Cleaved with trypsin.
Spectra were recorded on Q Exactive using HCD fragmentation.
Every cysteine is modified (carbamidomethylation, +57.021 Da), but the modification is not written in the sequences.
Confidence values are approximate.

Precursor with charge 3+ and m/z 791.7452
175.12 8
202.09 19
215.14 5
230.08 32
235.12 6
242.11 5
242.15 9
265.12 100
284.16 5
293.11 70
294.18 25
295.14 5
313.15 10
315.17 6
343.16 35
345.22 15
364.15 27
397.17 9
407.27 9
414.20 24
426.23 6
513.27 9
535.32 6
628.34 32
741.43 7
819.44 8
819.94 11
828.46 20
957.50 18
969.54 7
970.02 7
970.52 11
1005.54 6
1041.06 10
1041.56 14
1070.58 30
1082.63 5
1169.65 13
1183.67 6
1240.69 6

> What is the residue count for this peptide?
Length: 21 residues.

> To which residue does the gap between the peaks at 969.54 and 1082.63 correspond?
The peaks are 113.09 apart, matching leucine or isoleucine (L/I) with residue mass 113.08.

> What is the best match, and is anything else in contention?
YEAASTIYGPHTLSAYIQLFK
Confidence: 99%

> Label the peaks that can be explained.
internal TI (215.14) | internal PH (235.12) | internal IQ (242.15) | a2 (265.12) | b2 (293.11) | y2 (294.18) | b3 (364.15) | y3 (407.27) | y4 (535.32) | y14(2+) (819.44) | y14(2+) M+1 (819.94) | y8 (969.54) | y17(2+) (970.02) | y17(2+) M+1 (970.52) | y18(2+) (1005.54) | y19(2+) (1041.06) | y19(2+) M+1 (1041.56) | y9 (1082.63) | y10 (1183.67)
Further peaks fit a co-eluting peptide: DNLAVLESLPADVAR/2 at m/z 791.93, with y1 (175.12) | b2 (230.08) | b3 (343.16) | y3 (345.22) | b4 (414.20) | b5 (513.27) | y6 (628.34) | y7 (741.43) | y8 (828.46) | y9 (957.50) | y10 (1070.58) | y11 (1169.65) | y12 (1240.69)